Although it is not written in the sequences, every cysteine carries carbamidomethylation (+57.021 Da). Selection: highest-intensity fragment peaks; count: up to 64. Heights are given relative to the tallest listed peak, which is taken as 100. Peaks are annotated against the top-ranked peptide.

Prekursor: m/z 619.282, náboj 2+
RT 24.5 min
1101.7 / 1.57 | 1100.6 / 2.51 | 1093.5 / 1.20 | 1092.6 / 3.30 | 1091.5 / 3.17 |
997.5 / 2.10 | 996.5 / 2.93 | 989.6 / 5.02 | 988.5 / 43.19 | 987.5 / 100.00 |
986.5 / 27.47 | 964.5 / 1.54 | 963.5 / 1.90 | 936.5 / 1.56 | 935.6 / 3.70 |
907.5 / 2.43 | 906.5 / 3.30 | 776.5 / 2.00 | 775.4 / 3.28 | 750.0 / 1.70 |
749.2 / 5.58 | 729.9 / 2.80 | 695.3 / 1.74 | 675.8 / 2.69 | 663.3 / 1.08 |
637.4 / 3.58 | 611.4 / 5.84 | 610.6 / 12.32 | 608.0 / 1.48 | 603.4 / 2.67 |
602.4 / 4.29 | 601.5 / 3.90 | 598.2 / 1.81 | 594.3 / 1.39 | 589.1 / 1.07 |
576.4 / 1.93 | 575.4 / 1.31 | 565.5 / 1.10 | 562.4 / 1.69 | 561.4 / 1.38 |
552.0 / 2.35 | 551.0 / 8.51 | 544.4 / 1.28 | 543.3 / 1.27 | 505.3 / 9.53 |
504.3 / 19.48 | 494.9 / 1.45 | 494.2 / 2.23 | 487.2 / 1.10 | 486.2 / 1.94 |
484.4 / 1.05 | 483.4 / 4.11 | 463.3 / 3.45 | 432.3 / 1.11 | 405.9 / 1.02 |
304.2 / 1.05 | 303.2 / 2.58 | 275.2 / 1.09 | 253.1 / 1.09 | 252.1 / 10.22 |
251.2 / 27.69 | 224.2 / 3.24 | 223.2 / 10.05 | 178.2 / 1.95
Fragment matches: 463.3 = y4 | 996.5 = y9 | 775.4 = b7 | 906.5 = b8 | 963.5 = b9 | 1091.5 = b10 | 935.6 = a9 | 610.6 = parent-18^2 | 776.5 = b7+i | 907.5 = b8+i | 997.5 = y9+i
Interpretation: LKEGDTMMGQQ
Assignment confidence: 90%
Other candidates: nothing close
Modifications: none
Share of listed intensity explained: 10%
Backbone bonds with an ion: 5 of 10
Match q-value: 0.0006
Protein: Prostaglandin reductase 1 (PTGR1, Q14914)
Organism: Homo sapiens
Neutral mass: 1236.549 Da

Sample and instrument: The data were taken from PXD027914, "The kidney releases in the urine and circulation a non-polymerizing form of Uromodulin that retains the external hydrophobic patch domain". Material from Homo sapiens was analysed. Experimental condition: method: Orbitrap Fusion Lumos, trypsin digest, CID. The sample was digested using trypsin. These are CID spectra. MS2 resolution: low (0.5 m/z tolerance).